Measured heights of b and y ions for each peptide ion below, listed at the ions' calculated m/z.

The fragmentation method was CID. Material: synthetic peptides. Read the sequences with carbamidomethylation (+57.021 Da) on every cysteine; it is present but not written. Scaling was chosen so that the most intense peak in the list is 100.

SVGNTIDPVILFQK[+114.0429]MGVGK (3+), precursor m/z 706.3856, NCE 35
244.13	3	b(3)
303.20	1	y(3)
358.17	3	b(4)
360.22	3	y(4)
431.23	1	y(7)++
459.22	5	b(5)
491.26	4	y(5)
504.77	4	y(8)++
561.31	5	y(9)++
572.30	3	b(6)
617.85	4	y(10)++
667.39	3	y(11)++
687.33	16	b(7)
715.91	8	y(12)++
733.40	4	y(6)
773.43	38	y(13)++
784.38	4	b(8)
813.95	4	b(14)++
829.97	46	y(14)++
861.46	4	y(7)
879.47	3	b(15)++
880.49	23	y(15)++
883.45	3	b(9)
907.98	3	b(16)++
937.51	22	y(16)++
957.51	85	b(17)++
966.02	100	y(17)++
986.02	2	b(18)++
996.54	2	b(10)
1008.53	4	y(8)
1121.61	3	y(9)
1430.82	2	y(12)

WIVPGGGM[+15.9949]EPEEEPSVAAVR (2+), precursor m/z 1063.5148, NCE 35
699.41	5	y(7)
828.46	2	y(8)
864.40	100	y(17)++
913.93	21	y(18)++
943.43	2	b(9)
1183.60	7	y(11)
1312.64	2	y(12)
1427.61	2	b(13)
1727.79	5	y(17)

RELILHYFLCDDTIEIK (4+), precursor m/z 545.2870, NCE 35
251.67	1	y(4)++
260.20	5	y(2)
302.19	3	y(5)++
313.21	2	b(5)++
359.70	2	y(6)++
381.73	3	b(6)++
389.24	9	y(3)
395.90	3	b(9)+++
399.24	2	b(3)
417.22	4	y(7)++
449.24	28	b(10)+++
463.27	4	b(7)++
487.58	6	b(11)+++
497.23	4	y(8)++
502.32	16	y(4)
512.32	2	b(4)
518.58	4	y(12)+++
525.93	17	b(12)+++
536.80	100	b(8)++
553.77	6	y(9)++
559.61	11	b(13)+++
593.34	25	b(9)++
593.97	34	y(14)+++
597.30	5	b(14)+++
603.37	17	y(5)
625.40	2	b(5)
640.32	6	b(15)+++
673.36	20	b(10)++
674.68	7	y(16)+++
678.01	7	b(16)+++
708.84	2	y(11)++
718.40	8	y(6)
730.87	11	b(11)++
788.38	8	b(12)++
833.43	9	y(7)
833.91	4	y(13)++
838.91	6	b(13)++
959.97	2	b(15)++

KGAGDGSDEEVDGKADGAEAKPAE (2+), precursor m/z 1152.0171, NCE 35
429.21	20	b(5)
444.25	7	y(4)
515.28	12	y(5)
572.29	3	y(12)++
573.26	2	b(7)
644.33	4	y(6)
688.29	30	b(8)
715.36	3	y(7)
743.85	2	y(15)++
766.33	2	b(16)++
772.38	79	y(8)
817.33	8	b(9)
830.36	2	b(18)++
887.41	17	y(9)
894.88	4	b(19)++
930.40	10	b(20)++
937.92	5	y(19)++
946.37	14	b(10)
958.45	12	y(10)
994.45	100	b(21)++
995.43	5	y(20)++
1023.94	4	y(21)++
1042.97	6	b(22)++
1045.44	34	b(11)
1059.46	7	y(22)++
1078.49	29	b(23)++
1086.54	3	y(11)
1087.97	36	y(23)++
1143.56	25	y(12)
1160.47	56	b(12)
1217.49	4	b(13)
1258.59	24	y(13)
1345.59	13	b(14)
1357.66	7	y(14)
1416.62	11	b(15)
1486.70	5	y(15)
1531.65	86	b(16)
1588.67	2	b(17)
1615.74	19	y(16)
1659.71	4	b(18)
1730.77	1	y(17)
1788.75	10	b(19)
1859.79	7	b(20)
1874.83	21	y(19)
1987.88	5	b(21)